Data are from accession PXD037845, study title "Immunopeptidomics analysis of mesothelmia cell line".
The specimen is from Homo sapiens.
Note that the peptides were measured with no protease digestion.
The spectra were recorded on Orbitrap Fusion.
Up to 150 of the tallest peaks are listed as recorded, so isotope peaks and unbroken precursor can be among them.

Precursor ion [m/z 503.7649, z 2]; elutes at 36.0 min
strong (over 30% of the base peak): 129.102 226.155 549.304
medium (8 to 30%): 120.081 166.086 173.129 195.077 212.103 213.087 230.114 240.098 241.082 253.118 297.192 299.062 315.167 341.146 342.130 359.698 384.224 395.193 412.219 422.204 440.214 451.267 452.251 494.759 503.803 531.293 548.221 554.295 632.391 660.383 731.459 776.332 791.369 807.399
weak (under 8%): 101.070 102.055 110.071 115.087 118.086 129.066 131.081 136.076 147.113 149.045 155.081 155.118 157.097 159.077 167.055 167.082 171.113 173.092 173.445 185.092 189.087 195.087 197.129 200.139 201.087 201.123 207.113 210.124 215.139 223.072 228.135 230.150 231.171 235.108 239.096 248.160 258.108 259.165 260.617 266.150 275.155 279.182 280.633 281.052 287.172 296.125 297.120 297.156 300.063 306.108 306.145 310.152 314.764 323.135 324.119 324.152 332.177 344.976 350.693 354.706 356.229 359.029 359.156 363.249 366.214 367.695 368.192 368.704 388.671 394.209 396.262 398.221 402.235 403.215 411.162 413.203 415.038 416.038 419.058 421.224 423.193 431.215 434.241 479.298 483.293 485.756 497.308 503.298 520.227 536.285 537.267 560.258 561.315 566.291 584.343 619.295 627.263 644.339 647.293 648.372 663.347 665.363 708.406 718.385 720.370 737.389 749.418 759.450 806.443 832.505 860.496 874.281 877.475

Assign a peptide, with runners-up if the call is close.
QETVPKASF (99%)

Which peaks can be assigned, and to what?
y1 (166.086) | y2 (253.118) | y3 (324.152) | y4 (452.251) | y5 (549.304) | y5(2+) (275.155) | y6 (648.372) | y7 (749.418) | b2 (258.108) | b3 (359.156) | b8(2+) (421.224) | y2-H2O (235.108) | y3-H2O (306.145) | y4-H2O (434.241) | y5-H2O (531.293) | y5-H2O(2+) (266.150) | b2-H2O (240.098) | b2-NH3 (241.082) | b3-H2O (341.146) | b3-NH3 (342.130) | b4-H2O (440.214) | b5-H2O (537.267) | b6-H2O (665.363) | b7-NH3 (737.389) | b7-H2O(2+) (368.704) | b8-H2O(2+) (412.219) | a1 (101.070) | a2 (230.114) | p-H2O(2+) (494.759) | int KAS (287.172) | int PKA (297.192) | int PKAS (384.224) | int VPKA (396.262) | E immonium (102.055) | F immonium (120.081)
Apparently also in the isolation window: AESGPDLRY, 2+, precursor 504.24. Ions: b2 (201.087) | y3 (451.267) | y4 (566.291) | y5 (663.347) | y6 (720.370) | y7 (807.399)